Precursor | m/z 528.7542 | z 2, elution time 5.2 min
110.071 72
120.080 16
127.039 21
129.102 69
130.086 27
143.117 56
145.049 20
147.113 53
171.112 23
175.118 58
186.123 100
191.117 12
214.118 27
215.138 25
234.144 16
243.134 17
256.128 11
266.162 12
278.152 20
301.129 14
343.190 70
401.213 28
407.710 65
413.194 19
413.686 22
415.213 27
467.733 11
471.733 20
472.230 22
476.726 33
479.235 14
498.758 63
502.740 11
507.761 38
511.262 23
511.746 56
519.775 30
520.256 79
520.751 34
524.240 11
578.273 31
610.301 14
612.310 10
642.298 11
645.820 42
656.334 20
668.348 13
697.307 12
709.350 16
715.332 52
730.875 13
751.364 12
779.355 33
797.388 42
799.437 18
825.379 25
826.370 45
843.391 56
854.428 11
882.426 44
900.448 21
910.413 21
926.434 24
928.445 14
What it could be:
- NVQHYHMK | 99%
Modified residues: none | Calculated mass: 1055.4971 Da | Precursor error: -3.1 ppm | Bond coverage: 7 of 7 | Protein match: Peptidoglycan recognition protein 1 (PGLYRP1, O75594) | Taxon: Homo sapiens | Measured neutral mass: 1055.494 Da
Peak assignments: imm. H = 110.071 | y1-H2O = 129.102 | y1-NH3 = 130.086 | y1 = 147.113 | a2 = 186.123 | b2 = 214.118 | y2 = 278.152 | y6-NH3++ = 413.686 | y3 = 415.213 | y7++ = 471.733 | y7++ M+1 = 472.230 | b4 = 479.235 | y4 = 578.273 | b5 = 642.298 | y5 = 715.332 | a6 = 751.364 | b6 = 779.355 | y6-NH3 = 826.370 | y6 = 843.391

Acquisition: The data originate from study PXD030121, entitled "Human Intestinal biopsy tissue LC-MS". Material from Homo sapiens was analysed. Sample conditions: material: colon biopsy tissue; clinical group: severe ulcerative colitis; treatment: none (no infliximab history). Proteolysis: trypsin. The instrument in this experiment was Orbitrap Exploris 480; ions were fragmented by HCD.